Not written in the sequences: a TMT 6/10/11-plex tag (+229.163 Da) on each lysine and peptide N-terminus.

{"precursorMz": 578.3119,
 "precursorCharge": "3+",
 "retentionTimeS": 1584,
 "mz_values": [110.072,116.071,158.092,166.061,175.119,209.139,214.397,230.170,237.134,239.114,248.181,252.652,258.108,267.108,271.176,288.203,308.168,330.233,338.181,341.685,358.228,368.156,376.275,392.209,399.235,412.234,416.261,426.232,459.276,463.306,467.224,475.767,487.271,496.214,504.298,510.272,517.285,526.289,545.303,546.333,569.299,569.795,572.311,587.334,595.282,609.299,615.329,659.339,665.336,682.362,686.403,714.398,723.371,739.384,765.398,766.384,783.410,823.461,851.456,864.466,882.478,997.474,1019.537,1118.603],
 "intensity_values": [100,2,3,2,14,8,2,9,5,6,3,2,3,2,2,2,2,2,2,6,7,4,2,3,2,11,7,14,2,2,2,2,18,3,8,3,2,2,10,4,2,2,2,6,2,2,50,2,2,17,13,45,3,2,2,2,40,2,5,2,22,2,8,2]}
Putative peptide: QEQVHVTHEQIR
Match probability: 99%
Modifications: only the fixed ones; Molecular formula: C71[13C]4H122N23[15N]O23; Calculated mass: 1731.9219 Da; Error: -4.6 ppm; Intensity explained: 90%; Bonds covered: 11 of 11; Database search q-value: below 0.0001; Source protein: Titin (TTN, A0A5F5PKC5); Location: 498-509; Taxon: Equus caballus; Order not shown by the fragments: none
Peak annotations:
- 110.07: H immonium
- 615.33: b3
- 714.40: b4
- 783.41: y6
- 882.48: y7
- 487.27: b2
- 682.36: y5
- 426.23: b5²⁺
- 175.12: y1
- 686.40: a4
- 545.30: y4
- 230.17: intact tag
- 1019.54: y8
- 209.14: int. VH-CO
- 358.23: b1
- 416.26: y3
- 239.11: int. TH
- 587.33: a3
- 341.69: y5²⁺
- 237.13: int. VH
- 851.46: b5
- 368.16: int. THE
- 510.27: y8²⁺
- 496.21: int. THEQ
- 258.11: int. EQ
- 158.09: y1-NH3
- 723.37: b10²⁺
- 392.21: y6²⁺
- 267.11: int. HE
- 766.38: y6-NH3
- 665.34: y5-NH3
- 459.28: a2
- 271.18: y2-NH3
- 517.29: b7-H2O²⁺
- 659.34: b9²⁺
- 823.46: a5
- 338.18: int. HVT
- 765.40: y6-H2O
- 330.23: a1
- 288.20: y2
- 572.31: precursor-H2O³⁺
- 864.47: y7-H2O
- 1118.60: y9
- 467.22: int. VTHE
- 475.77: b6²⁺
- 399.24: y3-NH3
- 526.29: b7²⁺

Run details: The sample under study is from Equus caballus. Recorded for this sample: strain: Warmblood; material: gluteus medius muscle; mixed groups: myofibrillar myopathy and control horses in one TMT10 set; extract: RIPA buffer protein extract, tryptic peptides. For digestion, trypsin was used. Data acquired on Q Exactive HF.